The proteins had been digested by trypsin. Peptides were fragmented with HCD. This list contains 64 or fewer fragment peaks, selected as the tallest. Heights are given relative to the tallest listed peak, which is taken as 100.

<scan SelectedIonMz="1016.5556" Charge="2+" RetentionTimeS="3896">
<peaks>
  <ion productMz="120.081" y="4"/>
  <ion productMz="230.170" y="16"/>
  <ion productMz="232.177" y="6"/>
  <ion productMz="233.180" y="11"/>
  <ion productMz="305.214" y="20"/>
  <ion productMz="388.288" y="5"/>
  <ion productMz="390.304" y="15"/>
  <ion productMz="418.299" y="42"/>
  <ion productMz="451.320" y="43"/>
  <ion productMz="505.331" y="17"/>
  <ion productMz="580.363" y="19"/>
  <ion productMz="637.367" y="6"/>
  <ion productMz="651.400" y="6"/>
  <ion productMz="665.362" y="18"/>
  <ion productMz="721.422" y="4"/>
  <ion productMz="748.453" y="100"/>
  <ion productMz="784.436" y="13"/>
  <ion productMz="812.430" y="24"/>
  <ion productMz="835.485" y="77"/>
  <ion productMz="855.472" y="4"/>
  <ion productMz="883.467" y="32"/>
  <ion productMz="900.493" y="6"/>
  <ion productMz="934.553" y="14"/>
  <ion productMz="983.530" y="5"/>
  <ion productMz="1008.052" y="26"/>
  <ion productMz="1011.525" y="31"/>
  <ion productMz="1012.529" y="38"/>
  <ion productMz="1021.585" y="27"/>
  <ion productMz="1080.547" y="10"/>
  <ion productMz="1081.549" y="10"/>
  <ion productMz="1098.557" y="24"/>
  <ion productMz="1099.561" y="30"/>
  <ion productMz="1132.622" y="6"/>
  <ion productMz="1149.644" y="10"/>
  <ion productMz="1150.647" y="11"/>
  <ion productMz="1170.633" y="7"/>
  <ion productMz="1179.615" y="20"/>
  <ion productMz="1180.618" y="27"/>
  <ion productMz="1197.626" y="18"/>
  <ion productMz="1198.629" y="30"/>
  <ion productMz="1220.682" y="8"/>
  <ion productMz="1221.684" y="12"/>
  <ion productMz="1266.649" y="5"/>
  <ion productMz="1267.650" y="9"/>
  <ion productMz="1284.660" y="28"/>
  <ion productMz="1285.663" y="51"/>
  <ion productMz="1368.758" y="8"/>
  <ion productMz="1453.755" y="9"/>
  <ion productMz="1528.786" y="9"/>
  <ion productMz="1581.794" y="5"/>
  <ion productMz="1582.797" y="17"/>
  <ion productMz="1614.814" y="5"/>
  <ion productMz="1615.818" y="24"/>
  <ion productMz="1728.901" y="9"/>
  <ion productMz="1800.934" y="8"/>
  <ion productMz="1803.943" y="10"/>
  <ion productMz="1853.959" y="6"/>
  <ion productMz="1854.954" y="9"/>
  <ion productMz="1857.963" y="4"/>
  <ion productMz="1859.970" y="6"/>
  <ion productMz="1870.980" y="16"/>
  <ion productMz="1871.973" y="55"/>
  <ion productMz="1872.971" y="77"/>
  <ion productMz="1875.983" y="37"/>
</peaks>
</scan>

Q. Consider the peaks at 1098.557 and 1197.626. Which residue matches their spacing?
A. The gap equals 99.069 and corresponds to valine (V), which has a residue mass of 99.068.

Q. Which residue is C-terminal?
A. K (lysine).

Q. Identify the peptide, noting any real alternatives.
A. [+304.2071]-LSC[+57.0215]FAQSVSPAEK[+304.2071], probability 99%

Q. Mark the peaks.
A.
y1	451.320
y2	580.363
y3	651.400
y4	748.453
y5	835.485
y6	934.553
y7	1021.585
y8	1149.644
y9	1220.682
y12	1614.814
b1	418.299
b2	505.331
b3	665.362
b4	812.430
b5	883.467
b6	1011.525
b7	1098.557
b8	1197.626
b9	1284.660
b12	1581.794
y8-NH3	1132.622
b7-H2O	1080.547
b8-H2O	1179.615
b9-H2O	1266.649
a1	390.304
a3	637.367
a4	784.436
a5	855.472
a6	983.530
p-NH3++	1008.052
immonium F	120.081
tag ion	305.214
b6 isotope	1012.529
b7-H2O isotope	1081.549
b7 isotope	1099.561
y8 isotope	1150.647
b8-H2O isotope	1180.618
y9 isotope	1221.684

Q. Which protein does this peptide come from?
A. Fascin (Fscn1, Q61553), residues 119 to 131.

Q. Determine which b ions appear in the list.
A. b1, b2, b3, b4, b5, b6, b7, b8, b9 and b12.

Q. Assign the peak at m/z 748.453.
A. Peak m/z 748.453 -> y4: the last 4 residues (PAEK), charge 1+.